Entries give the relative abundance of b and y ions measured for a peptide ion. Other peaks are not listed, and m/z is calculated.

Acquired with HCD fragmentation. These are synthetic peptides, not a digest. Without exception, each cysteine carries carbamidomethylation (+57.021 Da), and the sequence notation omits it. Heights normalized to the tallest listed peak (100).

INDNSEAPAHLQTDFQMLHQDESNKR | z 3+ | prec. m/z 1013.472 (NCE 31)
[175.119, 24] <y1>
[228.134, 13] <b2>
[303.214, 4] <y2>
[343.161, 11] <b3>
[417.257, 3] <y3>
[438.712, 1] <y7²⁺>
[457.204, 5] <b4>
[504.289, 10] <y4>
[507.242, 28] <y8²⁺>
[525.236, 1] <b10²⁺>
[544.236, 4] <b5>
[563.784, 7] <y9²⁺>
[629.304, 7] <y10²⁺>
[633.331, 23] <y5>
[673.279, 4] <b6>
[693.333, 2] <y11²⁺>
[744.316, 4] <b7>
[748.358, 19] <y6>
[753.845, 2] <b14²⁺>
[766.867, 17] <y12²⁺>
[824.381, 3] <y13²⁺>
[827.379, 2] <b15²⁺>
[841.369, 1] <b8>
[874.905, 7] <y14²⁺>
[876.417, 32] <y7>
[891.408, 3] <b16²⁺>
[938.934, 7] <y15²⁺>
[956.928, 2] <b17²⁺>
[995.476, 17] <y16²⁺>
[1013.470, 100] <b18²⁺>
[1013.476, 100] <y8>
[1049.465, 6] <b10>
[1064.005, 18] <y17²⁺>
[1082.000, 3] <b19²⁺>
[1099.524, 7] <y18²⁺>
[1126.560, 16] <y9>
[1146.029, 2] <b20²⁺>
[1148.050, 60] <y19²⁺>
[1162.549, 3] <b11>
[1183.569, 22] <y20²⁺>
[1203.543, 1] <b21²⁺>
[1248.090, 7] <y21²⁺>
[1257.600, 10] <y10>
[1290.607, 2] <b12>
[1291.606, 10] <y22²⁺>
[1348.628, 4] <y23²⁺>
[1368.601, 2] <b24²⁺>
[1385.659, 3] <y11>
[1391.655, 2] <b13>
[1406.141, 7] <y24²⁺>
[1432.649, 2] <b25²⁺>
[1463.163, 3] <y25²⁺>
[1506.682, 4] <b14>
[1532.727, 8] <y12>
[1647.754, 2] <y13>
[1653.750, 1] <b15>
[1748.802, 4] <y14>
[1876.861, 2] <y15>

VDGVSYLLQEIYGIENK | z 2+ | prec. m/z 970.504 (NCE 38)
[147.113, 20] <y1>
[215.103, 41] <b2>
[261.156, 75] <y2>
[272.124, 100] <b3>
[371.193, 49] <b4>
[390.198, 18] <y3>
[503.282, 10] <y4>
[560.304, 49] <y5>
[723.367, 59] <y6>
[734.372, 14] <b7>
[836.451, 16] <y7>
[965.494, 13] <y8>
[1206.636, 14] <y10>

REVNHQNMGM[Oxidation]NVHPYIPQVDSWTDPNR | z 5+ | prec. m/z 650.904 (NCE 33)
[175.119, 23] <y1>
[382.694, 15] <b6²⁺>
[386.215, 100] <y3>
[439.715, 12] <b7²⁺>
[499.262, 5] <b4>
[501.242, 19] <y4>
[505.235, 5] <b8²⁺>
[521.902, 12] <b13³⁺>
[602.289, 44] <y5>
[608.607, 28] <b15³⁺>
[609.281, 26] <y10²⁺>
[636.321, 11] <b5>
[646.302, 62] <b16³⁺>
[664.285, 9] <b11²⁺>
[713.819, 10] <b12²⁺>
[721.339, 4] <b18³⁺>
[782.349, 17] <b13²⁺>
[788.369, 14] <y6>
[875.401, 16] <y7>
[912.407, 11] <b15²⁺>
[968.949, 17] <b16²⁺>
[990.428, 10] <y8>
[1081.505, 7] <b18²⁺>

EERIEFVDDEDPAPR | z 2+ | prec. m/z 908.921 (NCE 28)
[175.119, 1] <y1>
[259.092, 1] <b2>
[272.172, 1] <y2>
[343.209, 1] <y3>
[415.194, 1] <b3>
[440.262, 100] <y4>
[528.278, 1] <b4>
[555.289, 1] <y5>
[657.320, 2] <b5>
[684.331, 5] <y6>
[779.878, 2] <y13²⁺>
[799.358, 4] <y7>
[804.389, 1] <b6>
[844.400, 8] <y14²⁺>
[903.457, 1] <b7>
[914.385, 1] <y8>
[1013.453, 1] <y9>
[1018.484, 5] <b8>
[1133.511, 5] <b9>
[1160.522, 2] <y10>
[1262.554, 1] <b10>
[1289.564, 1] <y11>
[1377.580, 35] <b11>
[1402.649, 1] <y12>
[1545.670, 1] <b13>
[1642.723, 1] <b14>

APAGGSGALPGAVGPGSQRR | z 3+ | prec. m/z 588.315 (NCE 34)
[169.097, 45] <b2>
[175.119, 15] <y1>
[240.134, 13] <b3>
[297.156, 7] <b4>
[354.177, 5] <b5>
[492.770, 5] <y10²⁺>
[498.231, 7] <b7>
[541.297, 20] <y11²⁺>
[597.839, 6] <y12²⁺>
[633.357, 10] <y13²⁺>
[661.868, 30] <y14²⁺>
[705.384, 12] <y15²⁺>
[733.895, 19] <y16²⁺>
[762.406, 87] <y17²⁺>
[797.924, 100] <y18²⁺>
[846.450, 12] <y19²⁺>

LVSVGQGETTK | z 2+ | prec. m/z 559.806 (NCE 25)
[147.113, 2] <y1>
[213.160, 52] <b2>
[248.160, 2] <y2>
[300.192, 13] <b3>
[349.208, 3] <y3>
[360.680, 1] <y7²⁺>
[399.260, 1] <b4>
[410.214, 1] <y8²⁺>
[453.730, 13] <y9²⁺>
[478.251, 1] <y4>
[503.264, 5] <y10²⁺>
[535.272, 7] <y5>
[663.331, 5] <y6>
[720.352, 41] <y7>
[819.421, 13] <y8>
[906.453, 100] <y9>
[1005.521, 4] <y10>

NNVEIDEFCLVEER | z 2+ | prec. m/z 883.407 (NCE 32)
[175.119, 14] <y1>
[229.093, 100] <b2>
[304.162, 20] <y2>
[328.162, 52] <b3>
[433.204, 22] <y3>
[457.204, 18] <b4>
[532.273, 12] <y4>
[570.288, 2] <b5>
[645.357, 10] <y5>
[685.315, 1] <b6>
[805.387, 20] <y6>
[814.358, 1] <b7>
[952.456, 28] <y7>
[1081.498, 32] <y8>
[1196.525, 69] <y9>
[1309.609, 49] <y10>
[1438.652, 60] <y11>
[1537.720, 15] <y12>